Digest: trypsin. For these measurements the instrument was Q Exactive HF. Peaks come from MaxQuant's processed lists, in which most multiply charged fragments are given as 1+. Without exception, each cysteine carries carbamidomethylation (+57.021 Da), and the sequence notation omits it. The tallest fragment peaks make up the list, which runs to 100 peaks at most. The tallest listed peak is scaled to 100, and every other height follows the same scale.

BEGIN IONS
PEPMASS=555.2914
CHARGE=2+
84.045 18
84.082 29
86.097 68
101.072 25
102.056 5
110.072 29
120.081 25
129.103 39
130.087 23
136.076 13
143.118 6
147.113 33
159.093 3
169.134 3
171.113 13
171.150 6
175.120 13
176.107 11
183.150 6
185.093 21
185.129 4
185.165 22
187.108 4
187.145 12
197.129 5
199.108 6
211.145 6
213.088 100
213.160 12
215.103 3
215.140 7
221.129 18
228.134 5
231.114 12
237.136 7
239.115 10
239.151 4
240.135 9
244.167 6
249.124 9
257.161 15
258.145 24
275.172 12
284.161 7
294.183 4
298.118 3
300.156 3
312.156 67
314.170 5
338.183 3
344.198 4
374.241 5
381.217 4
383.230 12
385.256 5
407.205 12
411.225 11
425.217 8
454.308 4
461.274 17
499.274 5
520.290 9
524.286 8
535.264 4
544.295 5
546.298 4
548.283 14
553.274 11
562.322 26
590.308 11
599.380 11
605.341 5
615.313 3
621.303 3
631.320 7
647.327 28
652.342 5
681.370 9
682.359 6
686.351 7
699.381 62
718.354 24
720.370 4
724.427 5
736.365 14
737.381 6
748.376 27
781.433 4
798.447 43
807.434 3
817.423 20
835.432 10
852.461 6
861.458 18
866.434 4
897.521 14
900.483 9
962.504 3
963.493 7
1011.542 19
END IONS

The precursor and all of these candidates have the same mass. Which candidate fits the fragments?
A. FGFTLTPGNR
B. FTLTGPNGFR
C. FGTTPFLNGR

B fits best.

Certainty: 0.99
Assigned peaks: [(86.097, "imm(L/I)"), (647.327, "y6"), (748.376, "y7"), (120.081, "imm(F)"), (221.129, "a2"), (861.458, "y8"), (175.120, "y1"), (231.114, "b2-H2O"), (590.308, "y5"), (249.124, "b2"), (344.198, "b3-H2O"), (962.504, "y9")]